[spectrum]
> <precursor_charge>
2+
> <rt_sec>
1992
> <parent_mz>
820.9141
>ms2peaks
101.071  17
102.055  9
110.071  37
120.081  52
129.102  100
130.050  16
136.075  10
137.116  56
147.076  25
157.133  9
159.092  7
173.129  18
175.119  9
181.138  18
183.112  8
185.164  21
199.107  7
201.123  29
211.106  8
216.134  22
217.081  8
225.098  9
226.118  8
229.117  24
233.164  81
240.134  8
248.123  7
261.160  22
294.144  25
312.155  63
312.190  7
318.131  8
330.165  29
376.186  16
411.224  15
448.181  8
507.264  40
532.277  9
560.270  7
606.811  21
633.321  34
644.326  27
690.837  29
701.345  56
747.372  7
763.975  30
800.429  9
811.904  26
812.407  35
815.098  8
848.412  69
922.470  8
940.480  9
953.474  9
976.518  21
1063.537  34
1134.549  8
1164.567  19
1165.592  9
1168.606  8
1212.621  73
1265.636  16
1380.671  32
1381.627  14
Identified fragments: y1 +Q at 147.076 | y2 +F at 294.144 | y4 +GR at 507.264 | y5 +H at 644.326 | y6 +G at 701.345 | y7 +F at 848.412 | y8 +K at 976.518 | y9 +S at 1063.537 | y9++ at 532.277 | y11 +TT at 1265.636 | y11++ at 633.321 | y12 +D at 1380.671 | y12++ at 690.837 | y13++ +I at 747.372 | b2 +FI at 261.160 | b3 +D at 376.186 | b8 at 940.480 | b10 +GH at 1134.549 | y1-NH3 at 130.050 | b5-H2O at 560.270 | b8-H2O at 922.470 | a2 at 233.164 | p-H2O++ at 811.904 | p-NH3++ at 812.407 | int. ID-CO at 201.123 | int. SK at 216.134 | int. DT at 217.081 | int. ID at 229.117 | int. IDT-H2O at 312.155 | int. DTT at 318.131 | int. IDT at 330.165 | immonium Q at 101.071 | immonium H at 110.071 | immonium F at 120.081
Suggested sequence: FIDTTSKFGHGRFQ
Chance of being right: 99%
Mods: none
Chemical formula: C75H109N21O21
Precursor mass error: +1.8 ppm
Cleavages seen: 11 of 13
Residues whose order the peaks leave open: G11-R12

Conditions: The sample derives from Homo sapiens. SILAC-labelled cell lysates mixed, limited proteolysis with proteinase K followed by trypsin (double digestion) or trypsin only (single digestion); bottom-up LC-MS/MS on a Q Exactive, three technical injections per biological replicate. The sample: material: cell lysate; method: SILAC, Q Exactive; silac pair: MCF-10A vs MCF-7. Peptides were fragmented with HCD.